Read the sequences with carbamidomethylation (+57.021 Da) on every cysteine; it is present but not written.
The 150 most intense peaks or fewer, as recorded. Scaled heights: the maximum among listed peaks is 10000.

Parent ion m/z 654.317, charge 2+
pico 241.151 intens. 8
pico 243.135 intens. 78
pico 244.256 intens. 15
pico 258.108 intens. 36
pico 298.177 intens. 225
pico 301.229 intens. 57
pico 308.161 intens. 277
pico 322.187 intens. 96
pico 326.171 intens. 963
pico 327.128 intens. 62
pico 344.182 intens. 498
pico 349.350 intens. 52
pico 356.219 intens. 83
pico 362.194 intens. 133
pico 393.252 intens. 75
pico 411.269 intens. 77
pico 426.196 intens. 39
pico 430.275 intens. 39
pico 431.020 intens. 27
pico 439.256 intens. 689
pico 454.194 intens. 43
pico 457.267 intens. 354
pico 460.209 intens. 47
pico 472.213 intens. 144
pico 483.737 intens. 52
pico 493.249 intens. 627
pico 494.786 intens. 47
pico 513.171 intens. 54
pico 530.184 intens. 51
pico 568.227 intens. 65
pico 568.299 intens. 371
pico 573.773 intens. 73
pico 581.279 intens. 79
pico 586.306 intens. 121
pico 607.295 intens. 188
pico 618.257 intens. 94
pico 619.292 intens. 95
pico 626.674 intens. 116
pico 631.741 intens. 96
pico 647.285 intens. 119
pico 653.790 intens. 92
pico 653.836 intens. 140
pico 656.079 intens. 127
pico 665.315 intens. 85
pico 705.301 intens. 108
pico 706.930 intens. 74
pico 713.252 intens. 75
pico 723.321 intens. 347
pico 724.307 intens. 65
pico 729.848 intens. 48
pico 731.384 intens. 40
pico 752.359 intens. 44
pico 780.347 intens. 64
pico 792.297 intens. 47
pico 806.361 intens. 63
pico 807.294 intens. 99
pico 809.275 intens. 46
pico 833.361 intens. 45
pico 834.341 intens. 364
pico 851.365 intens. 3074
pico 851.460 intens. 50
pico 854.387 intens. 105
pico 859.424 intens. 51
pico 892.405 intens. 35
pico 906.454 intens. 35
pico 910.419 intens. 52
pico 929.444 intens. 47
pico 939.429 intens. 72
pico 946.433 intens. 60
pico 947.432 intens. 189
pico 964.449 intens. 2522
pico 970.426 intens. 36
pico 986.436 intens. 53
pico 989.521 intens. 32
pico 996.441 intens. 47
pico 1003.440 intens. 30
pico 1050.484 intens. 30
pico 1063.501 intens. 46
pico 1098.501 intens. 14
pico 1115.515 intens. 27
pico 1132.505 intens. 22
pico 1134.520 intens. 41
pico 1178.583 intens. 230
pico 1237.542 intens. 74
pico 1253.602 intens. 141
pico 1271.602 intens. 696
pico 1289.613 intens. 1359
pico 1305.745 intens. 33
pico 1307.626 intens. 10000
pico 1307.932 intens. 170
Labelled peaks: internal-IE (243.135), y2 (322.187), b2-H2O (326.171), b2 (344.182), b3-H2O (439.256), b3 (457.267), y4 (493.249), b4-H2O (568.299), y9-NH3²⁺ (581.279), b4 (586.306), y5 (607.295), y6-NH3 (705.301), y7-H2O (833.361), y7-NH3 (834.341), y7 (851.365), b7-H2O (854.387), y8-H2O (946.433), y8-NH3 (947.432), y8 (964.449), b8 (986.436), y9 (1178.583), p (1307.626)
Best match: EK(hib)IEDNGNFR
Confidence in the match: 90%
PTMs: hydroxyisobutyrylation on K2 | Formula: C55H86N16O21 | Monoisotopic mass: 1306.6153 Da | Explained intensity: 75% | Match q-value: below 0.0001 | Stretches of unproven order: G7-N8, F9-R10

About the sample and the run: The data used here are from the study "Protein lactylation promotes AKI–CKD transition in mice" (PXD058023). Species of origin: Mus musculus. Conditions of this sample: material: kidney. Protein digestion was performed with trypsin. The peptides were measured on timsTOF Pro. Note that fragments of known charge are reported as if singly charged.